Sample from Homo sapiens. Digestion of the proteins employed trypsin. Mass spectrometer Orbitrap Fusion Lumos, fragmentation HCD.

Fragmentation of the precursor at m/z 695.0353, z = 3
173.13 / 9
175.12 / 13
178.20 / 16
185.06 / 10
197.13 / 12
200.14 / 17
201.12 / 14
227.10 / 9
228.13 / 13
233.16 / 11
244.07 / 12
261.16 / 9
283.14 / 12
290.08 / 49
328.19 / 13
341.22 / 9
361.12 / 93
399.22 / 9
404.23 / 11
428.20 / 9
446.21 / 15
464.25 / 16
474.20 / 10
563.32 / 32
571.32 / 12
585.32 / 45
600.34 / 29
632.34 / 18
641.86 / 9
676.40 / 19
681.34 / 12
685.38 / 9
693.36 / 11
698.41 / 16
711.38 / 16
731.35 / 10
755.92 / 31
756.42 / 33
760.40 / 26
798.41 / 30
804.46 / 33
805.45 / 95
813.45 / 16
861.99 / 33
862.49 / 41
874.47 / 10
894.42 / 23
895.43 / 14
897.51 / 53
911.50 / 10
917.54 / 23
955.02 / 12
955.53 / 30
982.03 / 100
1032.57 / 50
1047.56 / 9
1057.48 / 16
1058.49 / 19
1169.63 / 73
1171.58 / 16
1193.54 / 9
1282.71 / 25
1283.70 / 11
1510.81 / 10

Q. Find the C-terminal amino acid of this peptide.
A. R, arginine.

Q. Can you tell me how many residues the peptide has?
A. 18 residues long.

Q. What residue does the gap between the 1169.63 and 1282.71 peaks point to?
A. The step is 113.08; leucine or isoleucine (L/I) has residue mass 113.08 and matches it.

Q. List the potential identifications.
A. C(pam)DAIVDLIHDIQIVSTTR
ID confidence: good

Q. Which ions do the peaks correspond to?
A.
m/z 175.12: y1
m/z 290.08: b2
m/z 328.19: IVD internal
m/z 341.22: QIV internal
m/z 361.12: b3
m/z 399.22: DAIV internal
m/z 446.21: a4
m/z 464.25: y4
m/z 474.20: b4
m/z 563.32: y5
m/z 585.32: y10 2+
m/z 641.86: y11 2+
m/z 676.40: y6
m/z 755.92: y13 2+
m/z 756.42: y13 2+ iso1
m/z 804.46: y7
m/z 805.45: y14 2+
m/z 861.99: y15 2+
m/z 862.49: y15 2+ iso1
m/z 897.51: y16 2+
m/z 917.54: y8
m/z 955.02: y17 2+
m/z 1032.57: y9
m/z 1169.63: y10
m/z 1282.71: y11